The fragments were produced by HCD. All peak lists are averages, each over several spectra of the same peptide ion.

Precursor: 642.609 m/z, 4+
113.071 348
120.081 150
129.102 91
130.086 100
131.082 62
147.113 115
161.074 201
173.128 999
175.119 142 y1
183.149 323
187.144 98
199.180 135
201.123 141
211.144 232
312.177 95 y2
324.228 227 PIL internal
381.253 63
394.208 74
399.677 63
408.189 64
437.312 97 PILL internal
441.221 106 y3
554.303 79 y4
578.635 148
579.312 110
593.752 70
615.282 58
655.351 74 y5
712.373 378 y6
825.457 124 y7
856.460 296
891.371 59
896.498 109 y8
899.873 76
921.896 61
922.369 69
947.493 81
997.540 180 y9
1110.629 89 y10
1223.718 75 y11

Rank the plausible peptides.
M(+15.99)LRSANKGM(+15.99)PILLLTALGTIEHR
Est. probability: 95%

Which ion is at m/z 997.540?
m/z 997.540 = y9; the last 9 residues (TALGTIEHR), charge 1+.

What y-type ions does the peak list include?
y1, y2, y3, y4, y5, y6, y7, y8, y9, y10 and y11.

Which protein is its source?
Transcriptional regulatory protein CusR (cusR, P0ACZ8), residues 65 to 87.